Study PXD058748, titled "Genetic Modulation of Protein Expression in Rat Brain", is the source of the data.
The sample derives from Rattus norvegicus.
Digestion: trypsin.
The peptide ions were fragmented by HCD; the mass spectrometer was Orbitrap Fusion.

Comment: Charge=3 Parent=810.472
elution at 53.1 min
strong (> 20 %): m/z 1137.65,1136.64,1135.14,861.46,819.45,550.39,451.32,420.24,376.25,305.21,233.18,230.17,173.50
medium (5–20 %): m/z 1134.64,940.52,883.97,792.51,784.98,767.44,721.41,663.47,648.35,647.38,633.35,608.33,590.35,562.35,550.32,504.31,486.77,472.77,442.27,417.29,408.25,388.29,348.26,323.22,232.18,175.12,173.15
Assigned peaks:
451.32,y1 +K[TMTpro]
550.39,y2 +V
663.47,y3 +L
792.51,y4 +E
1136.64,y7 +TQD
784.98,y8^2 +K[TMTpro]
376.25,b1 +[TMTpro]-A
504.31,b2 +Q
633.35,b3 +E
861.46,b5 +LD
647.38,b6^2 +K[TMTpro]
819.45,b9^2 +TQD
883.97,b10^2 +E
940.52,b11^2 +L
348.26,a1
305.21,tag ion
Likeliest peptide: [TMTpro]-AQELDK[TMTpro]TQDELVK[TMTpro]
Match confidence: confident
Also possible: n/a
Modified residues: a TMTpro tag on the N-terminus, a TMTpro tag on K6 and a TMTpro tag on K13
Explained intensity: 46%
Bonds covered: 9 of 12
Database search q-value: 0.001
Neutral mass: 2428.394 Da
Stretches of unproven order: L4-D5, T7-D9